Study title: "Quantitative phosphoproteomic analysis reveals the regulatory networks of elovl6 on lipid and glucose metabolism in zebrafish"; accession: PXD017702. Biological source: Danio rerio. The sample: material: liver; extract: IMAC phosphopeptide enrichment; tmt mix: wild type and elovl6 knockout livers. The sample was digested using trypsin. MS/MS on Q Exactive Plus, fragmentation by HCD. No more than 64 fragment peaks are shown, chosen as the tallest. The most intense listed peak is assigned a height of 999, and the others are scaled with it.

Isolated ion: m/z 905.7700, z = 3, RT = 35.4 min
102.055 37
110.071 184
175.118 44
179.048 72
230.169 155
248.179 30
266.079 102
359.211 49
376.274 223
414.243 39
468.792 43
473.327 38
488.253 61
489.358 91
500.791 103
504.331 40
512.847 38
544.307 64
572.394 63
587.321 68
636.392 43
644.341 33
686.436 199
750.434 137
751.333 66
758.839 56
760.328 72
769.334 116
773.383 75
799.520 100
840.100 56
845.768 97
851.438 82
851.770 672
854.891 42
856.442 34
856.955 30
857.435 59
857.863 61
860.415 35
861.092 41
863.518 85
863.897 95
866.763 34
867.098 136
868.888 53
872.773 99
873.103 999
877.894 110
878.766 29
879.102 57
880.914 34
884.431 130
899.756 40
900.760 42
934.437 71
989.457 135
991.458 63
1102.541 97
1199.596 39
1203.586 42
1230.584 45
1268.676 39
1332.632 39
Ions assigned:
ion	m/z
y1	376.274
y2	489.358
y3	636.392
y4	750.434
y5	863.518
y6^2+	500.791
y7^2+	544.307
b1	359.211
b2	488.253
b3	587.321
b4	644.341
b5	773.383
b6	860.415
b7	989.457
b8	1102.541
b9	1203.586
b10	1332.632
y3-CH4SO	572.394
y4-CH4SO	686.436
y5-CH4SO	799.520
y6-CH4SO^2+	468.792
b14-H3PO4^2+	877.894
b15-H3PO4^2+	934.437
b16-H3PO4^2+	991.458
parent-H3PO4^3+	873.103
parent-CH4SO^3+	884.431
parent-H2O^3+	899.756
imm. E	102.055
imm. H	110.071
whole tag	230.169
Candidate: [+229.1629]-EEVGESELTES[+79.9663]ESHLNM[+15.9949]LK[+229.1629]
Confidence: 80%
Lower-ranked matches: [+229.1629]-EEVGESELTESES[+79.9663]HLNM[+15.9949]LK[+229.1629], probability 15%
Positional isomers that this scan does not fully resolve.
Source protein: Cationic amino acid transporter 2 (slc7a2, Q5PR34) | Position in protein: 448-466 | Taxon: Danio rerio | Neutral mass: 2714.288 Da